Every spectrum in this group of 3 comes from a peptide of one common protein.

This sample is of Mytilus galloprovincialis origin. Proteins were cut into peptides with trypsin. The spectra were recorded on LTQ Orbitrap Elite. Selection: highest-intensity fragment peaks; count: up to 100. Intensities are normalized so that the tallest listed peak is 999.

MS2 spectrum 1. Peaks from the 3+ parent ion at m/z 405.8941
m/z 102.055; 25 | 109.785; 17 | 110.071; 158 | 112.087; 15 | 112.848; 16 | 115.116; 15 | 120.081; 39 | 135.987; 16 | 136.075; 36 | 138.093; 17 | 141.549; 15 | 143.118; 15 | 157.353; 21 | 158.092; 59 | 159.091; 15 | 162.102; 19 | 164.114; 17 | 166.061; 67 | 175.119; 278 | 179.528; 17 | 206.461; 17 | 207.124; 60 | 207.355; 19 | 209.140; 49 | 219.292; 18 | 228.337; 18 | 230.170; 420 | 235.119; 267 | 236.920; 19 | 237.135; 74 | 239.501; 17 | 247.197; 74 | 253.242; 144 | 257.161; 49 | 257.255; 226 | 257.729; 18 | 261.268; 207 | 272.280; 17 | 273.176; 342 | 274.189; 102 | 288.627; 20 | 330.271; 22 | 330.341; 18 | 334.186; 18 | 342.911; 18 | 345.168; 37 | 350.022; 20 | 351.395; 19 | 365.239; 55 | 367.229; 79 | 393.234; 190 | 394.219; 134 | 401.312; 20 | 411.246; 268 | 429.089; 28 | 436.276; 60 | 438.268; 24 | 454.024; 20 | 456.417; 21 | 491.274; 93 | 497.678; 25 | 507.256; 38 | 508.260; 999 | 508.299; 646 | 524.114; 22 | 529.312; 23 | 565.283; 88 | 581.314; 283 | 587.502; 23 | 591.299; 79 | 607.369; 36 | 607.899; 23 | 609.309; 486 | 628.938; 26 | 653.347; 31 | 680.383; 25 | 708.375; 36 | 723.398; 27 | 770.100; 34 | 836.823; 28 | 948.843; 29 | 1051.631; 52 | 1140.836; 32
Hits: {"(+229.16)-YDTVPHVR": "99%"}
Fragment ions: 175.119 = y1+; 274.189 = y2+; 411.246 = y3+; 508.299 = y4+; 607.369 = y5+; 393.234 = b1+; 508.260 = b2+; 609.309 = b3+; 708.375 = b4+; 158.092 = y1-NH3+; 257.161 = y2-NH3+; 394.219 = y3-NH3+; 491.274 = y4-NH3+; 591.299 = b3-H2O+; 365.239 = a1+; 581.314 = a3+; 680.383 = a4+; 207.124 = int. PH-CO; 209.140 = int. HV-CO; 235.119 = int. PH; 237.135 = int. HV; 334.186 = int. VPH; 110.071 = H immonium; 112.087 = R-NH3 immonium; 136.075 = Y immonium; 230.170 = whole tag

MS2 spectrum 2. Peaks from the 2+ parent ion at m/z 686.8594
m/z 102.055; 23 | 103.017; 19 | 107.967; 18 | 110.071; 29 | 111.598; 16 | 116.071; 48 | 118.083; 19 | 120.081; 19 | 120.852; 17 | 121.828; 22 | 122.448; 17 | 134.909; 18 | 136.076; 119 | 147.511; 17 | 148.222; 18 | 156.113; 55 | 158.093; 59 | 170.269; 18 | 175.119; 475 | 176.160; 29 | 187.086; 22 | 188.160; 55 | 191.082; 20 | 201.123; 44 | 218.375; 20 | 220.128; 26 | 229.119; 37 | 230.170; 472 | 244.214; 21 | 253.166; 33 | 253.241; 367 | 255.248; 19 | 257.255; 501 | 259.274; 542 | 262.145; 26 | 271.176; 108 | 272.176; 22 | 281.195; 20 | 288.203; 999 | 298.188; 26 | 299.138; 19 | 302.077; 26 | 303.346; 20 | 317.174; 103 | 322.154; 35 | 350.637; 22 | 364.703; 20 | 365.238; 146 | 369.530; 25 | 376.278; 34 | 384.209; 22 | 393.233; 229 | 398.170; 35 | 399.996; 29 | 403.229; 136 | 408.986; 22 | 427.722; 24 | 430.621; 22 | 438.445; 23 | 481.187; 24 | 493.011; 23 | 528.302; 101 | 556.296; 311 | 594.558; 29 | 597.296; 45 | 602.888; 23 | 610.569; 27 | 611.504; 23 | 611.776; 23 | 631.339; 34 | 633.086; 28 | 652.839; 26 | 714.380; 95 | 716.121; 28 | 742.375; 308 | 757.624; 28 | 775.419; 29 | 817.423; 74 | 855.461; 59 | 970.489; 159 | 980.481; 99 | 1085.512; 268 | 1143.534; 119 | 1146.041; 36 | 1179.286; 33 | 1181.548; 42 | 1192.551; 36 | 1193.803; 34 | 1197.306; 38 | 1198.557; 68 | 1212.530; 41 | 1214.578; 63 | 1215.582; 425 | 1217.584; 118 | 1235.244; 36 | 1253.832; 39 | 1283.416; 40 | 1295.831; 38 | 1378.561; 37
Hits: {"(+229.16)-YYWLDDIR": "99%"}
Fragment ions: 175.119 = y1+; 288.203 = y2+; 403.229 = y3+; 631.339 = y5+; 817.423 = y6+; 980.481 = y7+; 393.233 = b1+; 556.296 = b2+; 742.375 = b3+; 855.461 = b4+; 970.489 = b5+; 1085.512 = b6+; 158.093 = y1-NH3+; 271.176 = y2-NH3+; 365.238 = a1+; 528.302 = a2+; 714.380 = a3+; 201.123 = int. LD-CO; 229.119 = int. LD; 136.076 = Y immonium; 230.170 = whole tag

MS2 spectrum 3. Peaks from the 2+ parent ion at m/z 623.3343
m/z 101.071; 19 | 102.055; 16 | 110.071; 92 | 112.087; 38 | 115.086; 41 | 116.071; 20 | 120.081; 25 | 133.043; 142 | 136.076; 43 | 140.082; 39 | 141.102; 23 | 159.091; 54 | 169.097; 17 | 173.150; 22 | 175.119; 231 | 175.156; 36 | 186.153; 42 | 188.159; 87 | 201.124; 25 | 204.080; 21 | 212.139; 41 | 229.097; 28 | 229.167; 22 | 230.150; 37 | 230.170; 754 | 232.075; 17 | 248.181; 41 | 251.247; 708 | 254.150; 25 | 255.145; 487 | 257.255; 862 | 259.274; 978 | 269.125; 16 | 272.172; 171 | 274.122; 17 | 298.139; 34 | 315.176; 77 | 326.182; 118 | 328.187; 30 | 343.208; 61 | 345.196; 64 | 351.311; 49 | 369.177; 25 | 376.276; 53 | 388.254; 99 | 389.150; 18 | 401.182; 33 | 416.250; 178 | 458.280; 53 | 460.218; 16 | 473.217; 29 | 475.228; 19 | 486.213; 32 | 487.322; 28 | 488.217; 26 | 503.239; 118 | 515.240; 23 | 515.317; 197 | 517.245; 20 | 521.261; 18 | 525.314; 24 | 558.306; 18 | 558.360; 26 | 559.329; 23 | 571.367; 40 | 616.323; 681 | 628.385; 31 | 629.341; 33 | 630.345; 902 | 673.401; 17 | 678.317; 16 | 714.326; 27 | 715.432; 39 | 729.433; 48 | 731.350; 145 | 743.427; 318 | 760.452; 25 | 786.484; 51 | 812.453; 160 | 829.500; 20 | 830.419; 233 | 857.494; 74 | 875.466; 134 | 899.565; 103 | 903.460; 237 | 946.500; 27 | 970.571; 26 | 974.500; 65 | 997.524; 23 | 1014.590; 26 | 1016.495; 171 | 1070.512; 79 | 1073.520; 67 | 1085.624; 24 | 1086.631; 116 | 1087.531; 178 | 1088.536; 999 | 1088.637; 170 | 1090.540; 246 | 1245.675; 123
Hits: {"(+229.16)-WVDIC(+57.02)APR": "99%"}
Fragment ions: 175.119 = y1+; 272.172 = y2+; 343.208 = y3+; 503.239 = y4+; 616.323 = y5+; 731.350 = y6+; 830.419 = y7+; 416.250 = b1+; 515.317 = b2+; 630.345 = b3+; 743.427 = b4+; 903.460 = b5+; 974.500 = b6+; 255.145 = y2-NH3+; 326.182 = y3-NH3+; 486.213 = y4-NH3+; 714.326 = y6-NH3+; 388.254 = a1+; 487.322 = a2+; 715.432 = a4+; 875.466 = a5+; 946.500 = a6+; 328.187 = int. VDI; 389.150 = int. DIC(+57.02); 488.217 = int. VDIC(+57.02); 112.087 = R-NH3 immonium; 133.043 = C(cam) immonium; 159.091 = W immonium; 230.170 = whole tag

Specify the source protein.
phosphoenolpyruvate carboxykinase (GTP) (MGAL_10B018446, A0A8B6CG53).

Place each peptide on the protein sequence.
WVDICAPR (55-62), YDTVPHVR (121-128), YYWLDDIR (606-613).

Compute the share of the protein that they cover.
The peptides cover 24 of the 646 residues, i.e. 4%.